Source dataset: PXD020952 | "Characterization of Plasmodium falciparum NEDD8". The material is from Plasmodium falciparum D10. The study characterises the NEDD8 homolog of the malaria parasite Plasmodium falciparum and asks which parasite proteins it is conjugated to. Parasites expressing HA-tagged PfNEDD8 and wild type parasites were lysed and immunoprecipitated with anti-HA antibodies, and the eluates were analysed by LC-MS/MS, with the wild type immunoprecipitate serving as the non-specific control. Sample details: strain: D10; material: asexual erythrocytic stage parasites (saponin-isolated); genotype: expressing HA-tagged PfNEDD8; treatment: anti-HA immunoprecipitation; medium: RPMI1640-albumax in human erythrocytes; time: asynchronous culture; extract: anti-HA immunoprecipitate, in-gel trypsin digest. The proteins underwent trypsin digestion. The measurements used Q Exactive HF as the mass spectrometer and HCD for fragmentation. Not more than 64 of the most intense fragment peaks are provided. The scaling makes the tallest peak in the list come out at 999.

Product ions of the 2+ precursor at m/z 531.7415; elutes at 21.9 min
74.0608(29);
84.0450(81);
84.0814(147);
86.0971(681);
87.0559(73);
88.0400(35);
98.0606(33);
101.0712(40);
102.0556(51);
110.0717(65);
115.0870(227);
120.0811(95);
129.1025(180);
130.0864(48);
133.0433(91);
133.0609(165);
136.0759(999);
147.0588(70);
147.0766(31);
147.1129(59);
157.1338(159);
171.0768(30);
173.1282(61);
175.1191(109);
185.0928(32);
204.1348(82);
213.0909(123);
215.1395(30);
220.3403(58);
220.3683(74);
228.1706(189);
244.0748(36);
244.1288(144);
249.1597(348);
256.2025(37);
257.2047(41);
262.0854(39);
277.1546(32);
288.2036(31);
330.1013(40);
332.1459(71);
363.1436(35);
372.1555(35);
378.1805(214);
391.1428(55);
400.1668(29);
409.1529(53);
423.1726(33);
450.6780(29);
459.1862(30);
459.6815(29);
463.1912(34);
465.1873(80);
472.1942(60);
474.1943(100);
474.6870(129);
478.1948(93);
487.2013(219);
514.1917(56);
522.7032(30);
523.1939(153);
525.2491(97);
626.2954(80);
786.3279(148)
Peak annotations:
| m/z | ion |
|---|---|
| 136.0759 | imm. Y |
| 86.0971 | imm. L/I |
| 249.1597 | a2+ |
| 378.1805 | y3+ |
| 129.1025 | y1-H2O+ |
| 786.3279 | y6+ |
| 84.0814 | imm. K-NH3 |
| 525.2491 | y4+ |
| 120.0811 | imm. F |
| 133.0433 | imm. C(cam) |
| 204.1348 | y2+ |
| 626.2954 | y5+ |
| 147.1129 | y1+ |
| 391.1428 | int(C[Carbamidomethyl]TF-H2O) |
| 409.1529 | int(C[Carbamidomethyl]TF) |
| 130.0864 | y1-NH3+ |
| 262.0854 | int(C[Carbamidomethyl]T) |
| 244.0748 | int(C[Carbamidomethyl]T-H2O) |
| 423.1726 | int(TFC[Propionamide]) |
| 277.1546 | b2+ |
| 74.0608 | imm. T |
Likeliest peptide: YLC[Carbamidomethyl]TFC[Propionamide]GK (0.75); or other (0.25)
Observed mass: 1061.468 Da